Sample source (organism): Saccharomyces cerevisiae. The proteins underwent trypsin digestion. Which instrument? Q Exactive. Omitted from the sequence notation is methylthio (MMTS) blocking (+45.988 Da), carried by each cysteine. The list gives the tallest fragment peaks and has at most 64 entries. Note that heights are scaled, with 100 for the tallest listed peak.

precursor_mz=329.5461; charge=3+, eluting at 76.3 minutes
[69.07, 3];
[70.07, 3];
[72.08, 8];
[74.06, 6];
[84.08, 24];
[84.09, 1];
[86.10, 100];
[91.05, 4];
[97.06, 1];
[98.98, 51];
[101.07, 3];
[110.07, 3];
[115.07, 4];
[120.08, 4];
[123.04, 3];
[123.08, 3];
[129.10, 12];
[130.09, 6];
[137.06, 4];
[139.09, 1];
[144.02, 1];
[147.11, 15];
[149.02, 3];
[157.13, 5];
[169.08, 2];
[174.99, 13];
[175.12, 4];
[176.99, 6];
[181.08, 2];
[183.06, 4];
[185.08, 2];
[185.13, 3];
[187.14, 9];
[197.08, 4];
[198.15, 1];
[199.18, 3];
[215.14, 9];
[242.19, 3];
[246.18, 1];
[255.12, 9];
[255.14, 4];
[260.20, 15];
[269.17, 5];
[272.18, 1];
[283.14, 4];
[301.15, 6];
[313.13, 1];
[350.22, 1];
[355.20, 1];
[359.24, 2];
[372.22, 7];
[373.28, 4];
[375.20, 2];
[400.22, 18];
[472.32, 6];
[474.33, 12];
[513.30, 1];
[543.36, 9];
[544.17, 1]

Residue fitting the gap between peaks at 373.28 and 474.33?
gap=101.05; residue=threonine (T); residue mass=101.05

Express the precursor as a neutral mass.
Mass (neutral) 985.616 Da, computed as (m/z − 1.00728) × 3.

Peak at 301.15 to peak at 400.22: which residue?
The distance between the peaks is 99.07, which fits the residue mass of valine (V), 99.07.

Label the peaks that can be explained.
147.11 = y1 +K | 74.06 = y1^2 | 260.20 = y2 +L | 373.28 = y3 +I | 187.14 = y3^2 | 474.33 = y4 +T | 301.15 = b3 +KGD | 400.22 = b4 +V | 513.30 = b5 +I | 129.10 = y1-H2O | 130.09 = y1-NH3 | 242.19 = y2-H2O | 283.14 = b3-H2O | 372.22 = a4 | 215.14 = int(IT) | 72.08 = Imm-V | 84.08 = Imm-K-NH3 | 86.10 = Imm-L/I

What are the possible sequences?
KGDVITILK (near certain, 99%)

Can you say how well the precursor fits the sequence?
The theoretical m/z is 329.5463, which gives an error of -0.7 ppm.

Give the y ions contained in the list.
y1, y2, y3 and y4.

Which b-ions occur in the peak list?
b3, b4 and b5.